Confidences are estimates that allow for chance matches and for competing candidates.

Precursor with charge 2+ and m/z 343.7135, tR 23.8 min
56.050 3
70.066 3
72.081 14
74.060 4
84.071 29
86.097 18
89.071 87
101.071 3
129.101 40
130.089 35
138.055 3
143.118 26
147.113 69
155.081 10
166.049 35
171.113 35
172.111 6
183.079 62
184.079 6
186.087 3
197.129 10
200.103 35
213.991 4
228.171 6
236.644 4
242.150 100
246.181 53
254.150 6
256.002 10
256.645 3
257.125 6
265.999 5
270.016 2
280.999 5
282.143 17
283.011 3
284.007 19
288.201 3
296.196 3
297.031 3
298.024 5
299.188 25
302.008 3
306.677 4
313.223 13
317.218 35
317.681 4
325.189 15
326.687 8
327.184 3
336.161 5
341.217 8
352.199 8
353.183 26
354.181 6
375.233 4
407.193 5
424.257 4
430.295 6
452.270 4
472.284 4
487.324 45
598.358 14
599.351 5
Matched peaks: 147.11 is y1 +K | 246.18 is y2 +V | 317.22 is y3 +A | 487.32 is y5 +GL | 200.10 is b2 +AQ | 257.13 is b3 +G | 129.10 is y1-H2O | 228.17 is y2-H2O | 598.36 is y6-NH3 | 183.08 is b2-NH3 | 352.20 is b4-H2O | 353.18 is b4-NH3 | 143.12 is int. GL-CO | 171.11 is int. GL | 186.09 is int. QG | 242.15 is int. GLA | 341.22 is int. GLAV | 72.08 is immonium V | 86.10 is immonium L/I | 101.07 is immonium Q
Shortlist:
1. AQGLAVK - 98%
Intensity explained: 58%; Cleavages seen: 5 of 6; Protein match: Chaperone protein DnaK (dnaK, Q04LY0); Location: 565-571; Organism: Streptococcus pneumoniae; Precursor neutral mass: 685.412 Da

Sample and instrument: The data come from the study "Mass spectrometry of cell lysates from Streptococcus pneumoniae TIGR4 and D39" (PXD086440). The study's record names Streptococcus pneumoniae TIGR4 and Streptococcus pneumoniae D39. Protease for the digest: trypsin. MS instrument: Q Exactive HF.